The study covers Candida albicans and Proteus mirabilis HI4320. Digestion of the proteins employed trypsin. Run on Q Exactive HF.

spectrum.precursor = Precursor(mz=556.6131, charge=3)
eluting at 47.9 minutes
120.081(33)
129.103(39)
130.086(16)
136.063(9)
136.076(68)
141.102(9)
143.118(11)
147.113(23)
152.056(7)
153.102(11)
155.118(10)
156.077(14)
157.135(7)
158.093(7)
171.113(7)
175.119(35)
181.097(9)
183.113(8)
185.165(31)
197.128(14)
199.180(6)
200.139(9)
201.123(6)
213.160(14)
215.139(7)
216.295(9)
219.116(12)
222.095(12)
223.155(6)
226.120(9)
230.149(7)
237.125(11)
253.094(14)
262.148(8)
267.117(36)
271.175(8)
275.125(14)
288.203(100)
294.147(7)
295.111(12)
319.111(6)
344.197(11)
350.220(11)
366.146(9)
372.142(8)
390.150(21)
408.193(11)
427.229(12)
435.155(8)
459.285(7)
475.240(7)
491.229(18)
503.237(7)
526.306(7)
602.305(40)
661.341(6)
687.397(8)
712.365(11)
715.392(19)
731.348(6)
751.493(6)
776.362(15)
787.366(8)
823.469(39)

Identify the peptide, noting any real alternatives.
LVHHDIIDAVM(+15.99)NM(+15.99)K 99%

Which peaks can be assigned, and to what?
129.10 = y1-18, 130.09 = y1-17, 147.11 = y1, 185.17 = a2, 213.16 = b2, 230.15 = y2-64, 294.15 = y2, 350.22 = b3, 408.19 = y3, 491.23 = y4-64, 602.31 = b5, 687.40 = a6, 715.39 = b6, 776.36 = y7-64